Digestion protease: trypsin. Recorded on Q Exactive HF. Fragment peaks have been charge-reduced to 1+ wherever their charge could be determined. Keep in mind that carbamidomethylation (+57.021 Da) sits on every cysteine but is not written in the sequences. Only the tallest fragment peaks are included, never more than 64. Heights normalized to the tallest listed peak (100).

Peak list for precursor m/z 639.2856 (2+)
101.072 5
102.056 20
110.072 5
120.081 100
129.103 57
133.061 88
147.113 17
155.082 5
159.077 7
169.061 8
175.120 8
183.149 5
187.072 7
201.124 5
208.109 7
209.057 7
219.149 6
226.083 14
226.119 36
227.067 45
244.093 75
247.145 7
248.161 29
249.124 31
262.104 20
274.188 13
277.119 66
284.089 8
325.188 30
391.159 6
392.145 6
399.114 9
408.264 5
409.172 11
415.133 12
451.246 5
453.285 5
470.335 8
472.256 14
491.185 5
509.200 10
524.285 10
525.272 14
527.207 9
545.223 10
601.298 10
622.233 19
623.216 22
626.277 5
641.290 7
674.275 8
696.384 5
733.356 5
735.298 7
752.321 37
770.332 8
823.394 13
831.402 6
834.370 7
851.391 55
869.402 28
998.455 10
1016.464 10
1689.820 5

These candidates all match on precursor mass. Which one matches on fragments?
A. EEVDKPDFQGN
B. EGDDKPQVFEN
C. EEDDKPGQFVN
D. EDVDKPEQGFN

B
Count the b and y ions that match: 1 for A, 9 for B, 1 for C and 2 for D.

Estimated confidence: almost certain, 99%
Fragment ions: 120.08 [F immonium], 133.06 [y1], 244.09 [y2-H2O], 277.12 [int(FE)], 851.39 [b8-H2O], 752.32 [b7-H2O], 226.12 [int(PQ)], 249.12 [int(FE-CO)], 325.19 [int(PQV)], 869.40 [b8], 262.10 [y2], 102.06 [a1], 472.26 [int(PQVF)], 409.17 [y3], 998.46 [b9-H2O], 601.30 [int(PQVFE)], 1016.46 [b9], 545.22 [b5], 399.11 [b4-H2O], 527.21 [b5-H2O], 284.09 [b3-H2O], 169.06 [b2-H2O], 770.33 [b7], 187.07 [b2], 247.15 [int(VF)], 159.08 [a2], 219.15 [int(VF-CO)], 391.16 [y3-H2O], 392.15 [y3-NH3], 733.36 [y6], 101.07 [Q immonium], 453.29 [int(KPQV)]